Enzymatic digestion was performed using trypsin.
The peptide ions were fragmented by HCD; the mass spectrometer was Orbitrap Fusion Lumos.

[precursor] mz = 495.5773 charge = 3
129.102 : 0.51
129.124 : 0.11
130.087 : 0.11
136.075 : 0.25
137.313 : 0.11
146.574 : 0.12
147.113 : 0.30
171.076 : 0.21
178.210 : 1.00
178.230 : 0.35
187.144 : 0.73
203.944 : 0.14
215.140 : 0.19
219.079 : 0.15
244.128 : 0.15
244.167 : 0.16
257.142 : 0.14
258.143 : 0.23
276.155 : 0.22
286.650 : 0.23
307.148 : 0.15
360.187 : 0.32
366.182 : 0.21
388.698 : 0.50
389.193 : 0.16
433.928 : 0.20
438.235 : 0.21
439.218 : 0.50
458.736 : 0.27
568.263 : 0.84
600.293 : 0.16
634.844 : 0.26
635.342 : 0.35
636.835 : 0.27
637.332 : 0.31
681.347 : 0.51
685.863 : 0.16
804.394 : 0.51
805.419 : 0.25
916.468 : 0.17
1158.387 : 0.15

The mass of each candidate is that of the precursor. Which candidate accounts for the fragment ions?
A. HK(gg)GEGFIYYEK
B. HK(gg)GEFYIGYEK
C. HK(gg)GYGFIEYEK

Candidate C: HK(gg)GYGFIEYEK. Matching the b and y ions to the spectrum gives 3 for A, 3 for B and 7 for C.

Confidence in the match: secure
Fragment assignments:
568.263	y4
804.394	b6
129.102	y1-H2O
681.347	y5
439.218	y3
147.113	y1
136.075	imm(Y)
258.143	y2-H2O
276.155	y2
600.293	b4
130.087	y1-NH3